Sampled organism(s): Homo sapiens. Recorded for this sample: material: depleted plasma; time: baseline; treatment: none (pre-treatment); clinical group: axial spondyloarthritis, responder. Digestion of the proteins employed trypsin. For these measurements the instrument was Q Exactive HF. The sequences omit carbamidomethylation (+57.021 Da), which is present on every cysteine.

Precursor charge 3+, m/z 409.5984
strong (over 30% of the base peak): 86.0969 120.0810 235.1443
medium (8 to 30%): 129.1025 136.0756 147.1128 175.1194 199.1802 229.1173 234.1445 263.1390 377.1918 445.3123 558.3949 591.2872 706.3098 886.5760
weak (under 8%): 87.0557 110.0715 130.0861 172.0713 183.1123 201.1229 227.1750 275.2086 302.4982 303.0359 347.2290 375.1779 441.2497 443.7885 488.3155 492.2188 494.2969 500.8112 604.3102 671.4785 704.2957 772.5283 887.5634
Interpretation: ILNGGTLLGLKK
Assignment confidence: almost certain
Modified residues: none
Formula: C56H103N15O15
Theoretical neutral mass: 1225.7758 Da
Precursor mass error: -2.0 ppm
Intensity explained: 48%
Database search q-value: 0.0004
Protein match: Alpha-2-macroglobulin (A2M, P01023)
Specificity: one end was not made by the enzyme
Ion assignments: Imm-L/I = 86.10 | Imm-N = 87.06 | y1-H2O = 129.10 | y1-NH3 = 130.09 | y1 = 147.11 | NG internal = 172.07 | a2 = 199.18 | b2 = 227.18 | y2 = 275.21 | y9++ = 443.79 | y4 = 445.31 | y10++ = 500.81 | y5 = 558.39 | y6 = 671.48 | y7 = 772.53 | y9 = 886.58